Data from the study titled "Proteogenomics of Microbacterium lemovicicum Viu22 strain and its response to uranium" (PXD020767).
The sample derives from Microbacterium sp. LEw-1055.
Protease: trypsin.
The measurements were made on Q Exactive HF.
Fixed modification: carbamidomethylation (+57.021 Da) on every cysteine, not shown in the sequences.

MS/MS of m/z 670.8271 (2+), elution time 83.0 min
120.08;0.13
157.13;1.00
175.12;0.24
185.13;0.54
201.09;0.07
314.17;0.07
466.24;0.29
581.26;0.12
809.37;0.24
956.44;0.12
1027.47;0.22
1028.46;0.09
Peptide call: ALEAFLDDAYGR (confidence 0.99)
Mods: none; Monoisotopic mass: 1339.6408 Da; Precursor mass error: -0.9 ppm; Matched intensity: 97%; Bond coverage: 7 of 11; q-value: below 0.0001; Observed mass: 1339.640 Da
Peak assignments:
a2: 157.13
b2: 185.13
y4: 466.24
y1: 175.12
y7: 809.37
y9: 1027.47
immonium F: 120.08
y8: 956.44
y5: 581.26
EA internal: 201.09
b3: 314.17